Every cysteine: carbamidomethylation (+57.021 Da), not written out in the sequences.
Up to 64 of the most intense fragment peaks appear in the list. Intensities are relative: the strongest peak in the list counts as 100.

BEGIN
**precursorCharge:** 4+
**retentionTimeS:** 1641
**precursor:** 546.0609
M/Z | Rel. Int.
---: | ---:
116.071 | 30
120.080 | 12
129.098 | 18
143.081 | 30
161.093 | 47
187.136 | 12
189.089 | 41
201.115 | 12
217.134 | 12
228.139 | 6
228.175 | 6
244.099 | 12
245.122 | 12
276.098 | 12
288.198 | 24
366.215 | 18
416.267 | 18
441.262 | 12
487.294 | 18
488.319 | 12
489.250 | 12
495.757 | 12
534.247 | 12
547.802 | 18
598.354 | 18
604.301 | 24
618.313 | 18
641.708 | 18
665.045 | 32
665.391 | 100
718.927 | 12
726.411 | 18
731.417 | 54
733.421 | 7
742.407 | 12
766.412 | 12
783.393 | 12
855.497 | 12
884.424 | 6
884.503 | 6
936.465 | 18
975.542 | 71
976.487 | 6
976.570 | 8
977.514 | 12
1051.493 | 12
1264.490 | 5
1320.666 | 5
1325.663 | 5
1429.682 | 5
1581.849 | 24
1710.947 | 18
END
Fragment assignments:
y2: 288.198
y3: 416.267
y4: 487.294
y6: 731.417
y6²⁺: 366.215
y8: 975.542
y13: 1581.849
y17³⁺: 665.045
b2: 189.089
a2: 161.093
internal PFPF: 489.250
imm(F): 120.080
Peptide: STAIVKVEQLHPFPFAQLR
ID confidence: very likely
Mods: none | Chemical formula: C102H161N27O26 | Precursor mass error: +1.8 ppm | Matched intensity: 38% | Cleavages seen: 7 of 18 | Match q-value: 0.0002

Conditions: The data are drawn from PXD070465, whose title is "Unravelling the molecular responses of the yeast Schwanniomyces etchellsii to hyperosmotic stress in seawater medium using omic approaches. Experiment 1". Sample details: organism: Schwanniomyces etchellsii; strain: CECT 11406; material: yeast cells. Proteolytic enzyme: trypsin. Note that the instrument was TripleTOF 6600+.